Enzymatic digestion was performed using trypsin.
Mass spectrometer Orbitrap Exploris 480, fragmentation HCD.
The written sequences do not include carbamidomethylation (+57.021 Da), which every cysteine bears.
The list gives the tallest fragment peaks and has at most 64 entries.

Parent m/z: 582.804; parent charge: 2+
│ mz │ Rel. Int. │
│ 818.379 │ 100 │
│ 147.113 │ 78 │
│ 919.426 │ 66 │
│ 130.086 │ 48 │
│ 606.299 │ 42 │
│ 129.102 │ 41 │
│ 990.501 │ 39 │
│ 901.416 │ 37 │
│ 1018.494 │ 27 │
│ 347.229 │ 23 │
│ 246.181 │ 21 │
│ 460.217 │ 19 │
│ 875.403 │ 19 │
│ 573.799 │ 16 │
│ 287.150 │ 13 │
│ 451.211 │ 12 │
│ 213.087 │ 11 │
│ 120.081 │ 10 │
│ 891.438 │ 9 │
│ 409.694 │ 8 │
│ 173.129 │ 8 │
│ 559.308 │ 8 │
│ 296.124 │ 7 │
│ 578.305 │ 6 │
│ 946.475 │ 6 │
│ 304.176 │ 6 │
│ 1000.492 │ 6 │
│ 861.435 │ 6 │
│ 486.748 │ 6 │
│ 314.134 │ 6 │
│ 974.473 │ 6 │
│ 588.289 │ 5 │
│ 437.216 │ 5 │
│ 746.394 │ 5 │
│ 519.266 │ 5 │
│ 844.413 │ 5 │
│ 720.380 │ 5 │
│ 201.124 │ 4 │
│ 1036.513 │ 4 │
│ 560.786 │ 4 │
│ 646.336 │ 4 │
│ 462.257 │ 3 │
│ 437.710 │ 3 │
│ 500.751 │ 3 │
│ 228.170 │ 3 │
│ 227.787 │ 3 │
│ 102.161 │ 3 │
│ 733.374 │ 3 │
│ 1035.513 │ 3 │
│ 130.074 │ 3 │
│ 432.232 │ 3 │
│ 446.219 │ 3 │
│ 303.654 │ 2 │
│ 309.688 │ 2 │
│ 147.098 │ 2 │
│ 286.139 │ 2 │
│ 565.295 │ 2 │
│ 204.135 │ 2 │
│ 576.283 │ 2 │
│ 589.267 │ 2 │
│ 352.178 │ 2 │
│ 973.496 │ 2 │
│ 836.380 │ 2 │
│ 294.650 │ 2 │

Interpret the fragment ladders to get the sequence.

The precursor ion (m/z 582.804, charge 2+) has a neutral mass of 1163.593 Da.

y ions, from the C-terminus, starting at water plus a proton (19.018):
y1 147.113: +128.095 = K
y2 246.181: +99.068 = V
y3 347.229: +101.048 = T
y4 462.257: +115.028 = D
y5 559.308: +97.051 = P
y6 646.336: +87.028 = S
y7 733.374: +87.038 = S
y8 861.435: +128.061 = Q
What is left from the last y ion to MH+: 303.17 = a gap that could be F + R

Beginning at a proton (1.007), read the b ions from the N-terminus:
b2 304.176: +303.169 = a gap that could be F + R
b3 432.232: +128.056 = Q
b4 519.266: +87.034 = S
b5 606.299: +87.033 = S
b7 818.379: +212.080 = a gap that could be D + P
b8 919.426: +101.047 = T
b9 1018.494: +99.068 = V
From the final b ion to the whole peptide (MH+ minus water): 128.10 = K

These steps get as far as [303.169]QSSPDTVK, leaving the gaps open.

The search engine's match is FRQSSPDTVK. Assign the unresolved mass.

FR weighs 303.170, for the gap of 303.169.
Calculated mass 1163.593 Da; observed 1163.593 Da.

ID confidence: 0.99
Fragment annotation: y_1 = 147.113, y_2 = 246.181, y_3 = 347.229, y_4 = 462.257, y_5 = 559.308, y_6 = 646.336, y_7 = 733.374, y_8 = 861.435, b_2 = 304.176, b_3 = 432.232, b_4 = 519.266, b_5 = 606.299, b_5^2 = 303.654, b_6^2 = 352.178, b_7 = 818.379, b_7^2 = 409.694, b_8 = 919.426, b_8^2 = 460.217, b_9 = 1018.494, y_1-H2O = 129.102, y_1-NH3 = 130.086, y_2-H2O = 228.170, y_8-NH3 = 844.413, b_2-NH3 = 287.150, b_5-H2O = 588.289, b_5-NH3 = 589.267, b_5-H2O^2 = 294.650, b_8-H2O = 901.416, b_8-H2O^2 = 451.211, b_9-H2O = 1000.492, b_9-H2O^2 = 500.751, a_5 = 578.305, a_9 = 990.501, p-H2O^2 = 573.799, internal TV-CO = 173.129, internal TV = 201.124, internal PD = 213.087, internal PDT-H2O = 296.124, internal PDT = 314.134, imm. F = 120.081